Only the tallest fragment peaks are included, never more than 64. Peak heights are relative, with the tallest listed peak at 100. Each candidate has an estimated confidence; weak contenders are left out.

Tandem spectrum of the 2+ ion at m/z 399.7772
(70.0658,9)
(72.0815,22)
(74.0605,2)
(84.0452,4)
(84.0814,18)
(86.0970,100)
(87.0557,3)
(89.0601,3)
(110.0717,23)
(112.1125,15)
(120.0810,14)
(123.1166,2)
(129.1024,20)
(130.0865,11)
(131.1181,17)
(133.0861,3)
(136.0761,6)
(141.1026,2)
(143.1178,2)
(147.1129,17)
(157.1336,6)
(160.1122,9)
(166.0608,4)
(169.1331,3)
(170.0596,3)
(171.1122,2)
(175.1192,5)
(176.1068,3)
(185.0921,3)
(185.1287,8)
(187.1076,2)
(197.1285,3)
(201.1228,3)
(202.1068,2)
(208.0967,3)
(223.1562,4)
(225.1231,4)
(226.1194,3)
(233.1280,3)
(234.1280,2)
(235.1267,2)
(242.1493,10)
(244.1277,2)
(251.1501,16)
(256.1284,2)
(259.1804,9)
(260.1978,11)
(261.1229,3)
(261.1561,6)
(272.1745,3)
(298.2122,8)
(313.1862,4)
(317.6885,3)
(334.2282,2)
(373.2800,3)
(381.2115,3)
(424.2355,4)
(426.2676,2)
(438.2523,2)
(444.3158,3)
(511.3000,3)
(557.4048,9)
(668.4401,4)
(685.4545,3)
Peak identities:
y(1)	147.1129
y(2)	260.1978
y(3)	373.2800
y(4)	444.3158
y(5)	557.4048
y(6)	685.4545
b(2)	242.1493
b(4)	426.2676
y(1)-18	129.1024
y(1)-17	130.0865
y(6)-17	668.4401
b(2)-17	225.1231
internal-LAI	298.2122
internal-QLA	313.1862
imm Q-17	84.0452
imm K-17	84.0814
imm L/I	86.0970
Best hit: LQLAIIK
ID confidence: secure
Modifications: none | Formula: C38H71N9O9 | Precursor mass error: +3.0 ppm | Cleavages seen: 6 of 6 | Taxon: Caenorhabditis elegans | Observed mass: 797.540 Da | Order not shown by the fragments: none

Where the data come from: Species listed for the study: Caenorhabditis elegans and Homo sapiens. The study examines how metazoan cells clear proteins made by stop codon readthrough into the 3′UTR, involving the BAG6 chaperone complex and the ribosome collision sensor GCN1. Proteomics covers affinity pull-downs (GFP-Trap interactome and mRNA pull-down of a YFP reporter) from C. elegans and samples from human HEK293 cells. Digestion enzyme: trypsin. Peptides were fragmented with HCD and the spectra were recorded on Q Exactive HF.